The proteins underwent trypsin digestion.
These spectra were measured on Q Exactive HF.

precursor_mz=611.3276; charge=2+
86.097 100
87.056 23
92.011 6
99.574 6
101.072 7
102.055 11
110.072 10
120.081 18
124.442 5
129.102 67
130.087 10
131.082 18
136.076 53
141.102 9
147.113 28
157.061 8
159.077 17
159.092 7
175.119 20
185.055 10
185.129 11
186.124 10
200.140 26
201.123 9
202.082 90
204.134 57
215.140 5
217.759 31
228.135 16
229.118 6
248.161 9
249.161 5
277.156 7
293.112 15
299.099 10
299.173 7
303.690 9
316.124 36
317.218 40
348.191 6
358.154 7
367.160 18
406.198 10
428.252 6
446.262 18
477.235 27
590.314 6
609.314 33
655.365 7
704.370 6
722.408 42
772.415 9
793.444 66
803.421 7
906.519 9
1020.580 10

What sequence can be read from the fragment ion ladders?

The precursor has m/z 611.3276 and charge 2+, which gives a neutral mass of 1220.641 Da.

y ladder (C-terminus first), start = water + proton (19.018):
y1 147.113: +128.095 = K
y2 204.134: +57.021 = G
y3 317.218: +113.084 = L/I
y4 446.262: +129.044 = E
y5 609.314: +163.052 = Y
y6 722.408: +113.094 = L/I
y7 793.444: +71.036 = A
y8 906.519: +113.075 = L/I
y9 1020.580: +114.061 = N
Mass difference, last y ion to MH+: 201.07 = a gap consistent with N + S

b ions read from the N-terminal end; the starting point is a proton (1.007):
b2 202.082: +201.075 = a gap consistent with N + S
b3 316.124: +114.042 = N

Reading, N- to C-terminus: {201.075}NLALYELGK (unresolved stretches are given as masses). L = Leu or Ile.

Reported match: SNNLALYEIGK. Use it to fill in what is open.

SN weighs 201.075, for the gap of 201.075.
Whole peptide: calculated 1220.640 Da, measured 1220.641.

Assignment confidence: firm, 99%
Annotated peaks:
Imm-L/I 86.10
Imm-N 87.06
Imm-E 102.06
y1-H2O 129.10
y1-NH3 130.09
Imm-Y 136.08
y1 147.11
b2-NH3 185.06
int. LA 185.13
y2-H2O 186.12
int. NL-CO 200.14
b2 202.08
y2 204.13
int. NL 228.14
int. LY-CO 249.16
int. LY 277.16
int. YE 293.11
b3-NH3 299.10
int. NLA 299.17
b3 316.12
y3 317.22
int. ALY 348.19
int. LYE 406.20
y4-H2O 428.25
y4 446.26
int. ALYE 477.24
y5 609.31
y6 722.41
y7 793.44
y8 906.52
y9 1020.58